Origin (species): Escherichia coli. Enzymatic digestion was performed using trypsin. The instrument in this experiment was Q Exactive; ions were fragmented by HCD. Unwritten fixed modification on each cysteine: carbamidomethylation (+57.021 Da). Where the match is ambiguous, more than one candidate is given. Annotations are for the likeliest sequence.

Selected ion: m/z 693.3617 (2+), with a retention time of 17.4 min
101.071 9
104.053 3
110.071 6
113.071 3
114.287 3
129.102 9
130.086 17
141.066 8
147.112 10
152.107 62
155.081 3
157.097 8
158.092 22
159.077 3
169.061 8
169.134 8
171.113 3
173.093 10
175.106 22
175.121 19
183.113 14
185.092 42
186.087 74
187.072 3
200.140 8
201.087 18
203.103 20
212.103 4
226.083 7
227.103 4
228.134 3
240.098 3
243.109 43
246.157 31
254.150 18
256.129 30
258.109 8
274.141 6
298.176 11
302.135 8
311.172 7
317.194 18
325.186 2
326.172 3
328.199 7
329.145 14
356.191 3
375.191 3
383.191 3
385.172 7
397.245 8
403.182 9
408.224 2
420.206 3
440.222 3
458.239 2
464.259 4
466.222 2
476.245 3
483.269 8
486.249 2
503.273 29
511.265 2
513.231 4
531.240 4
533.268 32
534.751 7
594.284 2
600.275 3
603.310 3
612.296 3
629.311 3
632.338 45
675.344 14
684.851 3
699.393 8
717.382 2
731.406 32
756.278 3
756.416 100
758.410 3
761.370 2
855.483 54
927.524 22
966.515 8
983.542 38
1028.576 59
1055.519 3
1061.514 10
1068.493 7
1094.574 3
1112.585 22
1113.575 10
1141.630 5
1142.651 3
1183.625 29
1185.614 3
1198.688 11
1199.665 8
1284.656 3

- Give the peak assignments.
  {"101.071": "Q immonium", "129.102": "VG-CO internal", "155.081": "TA-H2O internal", "157.097": "VG internal", "158.092": "y1-NH3", "173.093": "TA internal", "175.106": "a2", "175.121": "y1", "185.092": "b2-H2O", "200.140": "QV-CO internal", "201.087": "AE internal", "203.103": "b2", "228.134": "QV internal", "240.098": "EQ-H2O internal", "246.157": "y2", "254.150": "GK[+68.0262] internal", "256.129": "b3-H2O", "258.109": "EQ internal", "274.141": "b3", "302.135": "TAE internal", "317.194": "y3", "329.145": "AEQ internal", "385.172": "b4-H2O", "403.182": "b4", "486.249": "y4-NH3", "503.273": "y4", "511.265": "GK[+68.0262]WA internal", "513.231": "b5-H2O", "531.240": "b5", "612.296": "b6-H2O", "684.851": "precursor-NH3^2+", "699.393": "y5", "756.416": "y6", "855.483": "y7", "966.515": "y8-NH3", "983.542": "y8", "1094.574": "y9-H2O", "1112.585": "y9", "1183.625": "y10"}

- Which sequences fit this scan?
  TTAEQVGK[+68.0262]WAAR
Estimated confidence: 0.90
Next best: -

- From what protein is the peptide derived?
  Glucosamine-6-phosphate deaminase (nagB, P0A760), residues 7 to 18.

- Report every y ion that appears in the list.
  y1, y2, y3, y4, y5, y6, y7, y8, y9 and y10.

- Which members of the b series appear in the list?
  b2, b3, b4 and b5.